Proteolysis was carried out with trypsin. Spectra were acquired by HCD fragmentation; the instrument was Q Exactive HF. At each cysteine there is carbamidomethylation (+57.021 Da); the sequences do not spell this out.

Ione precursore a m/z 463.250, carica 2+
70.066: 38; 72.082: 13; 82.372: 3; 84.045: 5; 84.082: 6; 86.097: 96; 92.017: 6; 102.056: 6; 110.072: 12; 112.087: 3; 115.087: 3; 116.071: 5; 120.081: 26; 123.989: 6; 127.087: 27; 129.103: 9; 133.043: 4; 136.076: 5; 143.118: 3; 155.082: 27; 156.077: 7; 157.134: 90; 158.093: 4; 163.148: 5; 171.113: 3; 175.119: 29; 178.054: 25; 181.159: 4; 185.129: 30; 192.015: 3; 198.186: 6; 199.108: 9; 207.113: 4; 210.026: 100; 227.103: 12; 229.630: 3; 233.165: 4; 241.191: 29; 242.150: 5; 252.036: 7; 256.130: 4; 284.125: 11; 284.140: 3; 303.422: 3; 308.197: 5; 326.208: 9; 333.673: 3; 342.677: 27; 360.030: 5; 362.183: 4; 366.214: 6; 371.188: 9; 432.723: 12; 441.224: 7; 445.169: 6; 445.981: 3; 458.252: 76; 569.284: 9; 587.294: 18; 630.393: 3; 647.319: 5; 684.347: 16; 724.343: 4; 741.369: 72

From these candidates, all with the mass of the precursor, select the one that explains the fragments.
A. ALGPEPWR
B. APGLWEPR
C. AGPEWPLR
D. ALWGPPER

ALGPEPWR, choice A. Matching the b and y ions to the spectrum gives 9 for A, 2 for B, 1 for C and 4 for D.

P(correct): 99%
Labelled peaks: imm(P) (70.066); imm(E-H2O) (84.045); imm(L/I) (86.097); imm(E) (102.056); imm(R-NH3) (112.087); int GP-CO (127.087); int LG-CO (143.118); int GP (155.082); a(2) (157.134); y(1)-NH3 (158.093); int LG (171.113); y(1) (175.119); b(2) (185.129); int PE-CO (199.108); int PE (227.103); b(3) (242.150); int GPE (284.125); int PW (284.140); y(5)-H2O++ (333.673); y(5)++ (342.677); y(6)-H2O++ (362.183); y(6)++ (371.188); y(3)-NH3 (441.224); y(3) (458.252); y(4)-H2O (569.284); y(4) (587.294); y(5) (684.347); y(6)-NH3 (724.343); y(6) (741.369)